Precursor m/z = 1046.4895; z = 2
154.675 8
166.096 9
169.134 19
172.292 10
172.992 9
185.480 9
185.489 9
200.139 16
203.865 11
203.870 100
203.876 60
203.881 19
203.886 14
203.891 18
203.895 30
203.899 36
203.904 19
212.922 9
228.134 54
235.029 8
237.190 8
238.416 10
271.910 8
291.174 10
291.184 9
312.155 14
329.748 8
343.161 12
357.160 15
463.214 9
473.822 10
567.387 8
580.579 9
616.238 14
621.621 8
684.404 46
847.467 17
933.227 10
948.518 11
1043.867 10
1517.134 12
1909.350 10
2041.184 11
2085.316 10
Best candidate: NLDPVC[Carbamidomethyl]GSDGETYPNAAALK
Confidence: 90%
Error: +3.1 ppm
Intensity explained: 26%
Backbone bonds with an ion: 5 of 19
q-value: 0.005
Residues whose order the peaks leave open: N1-L2, P4-E11, P14-K20
Fragment ions:
a2+ 200.139
b2+ 228.134
DPV internal 312.155
b3+ 343.161
PVC[Carbamidomethyl] internal 357.160
PVC[Carbamidomethyl]GSD internal 616.238
y7+ 684.404
y8+ 847.467
y9+ 948.518

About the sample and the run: The digestion used trypsin. Data acquired on Q Exactive.